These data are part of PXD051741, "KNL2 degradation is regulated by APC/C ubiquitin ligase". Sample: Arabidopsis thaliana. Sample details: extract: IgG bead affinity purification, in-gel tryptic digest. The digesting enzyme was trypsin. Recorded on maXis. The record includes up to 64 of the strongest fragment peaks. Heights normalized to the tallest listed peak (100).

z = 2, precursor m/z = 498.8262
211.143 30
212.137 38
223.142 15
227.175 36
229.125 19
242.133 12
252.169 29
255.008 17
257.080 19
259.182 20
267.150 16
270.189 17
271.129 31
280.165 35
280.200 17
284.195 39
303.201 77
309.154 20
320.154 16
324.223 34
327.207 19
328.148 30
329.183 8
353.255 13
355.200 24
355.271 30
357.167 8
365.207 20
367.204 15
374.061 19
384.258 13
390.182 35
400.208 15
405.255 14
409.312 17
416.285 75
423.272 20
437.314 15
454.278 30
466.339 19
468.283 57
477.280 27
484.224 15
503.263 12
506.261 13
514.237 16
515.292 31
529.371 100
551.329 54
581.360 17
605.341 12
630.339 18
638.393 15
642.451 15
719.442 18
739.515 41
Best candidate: LGSPLLLGVK
Chance of being right: 0.99
Monoisotopic mass: 995.6379 Da
Error: -0.1 ppm
Matched intensity: 33%
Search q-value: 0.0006
Neutral mass: 995.638 Da
Order taken from the database: L1-S3, G8-K10
Identified fragments: 284.195 = internal LLG, 303.201 = y_3, 355.200 = b_4, 405.255 = y_8-NH3²⁺, 416.285 = y_4, 437.314 = internal PLLL, 468.283 = b_5, 529.371 = y_5, 581.360 = b_6, 642.451 = y_6, 739.515 = y_7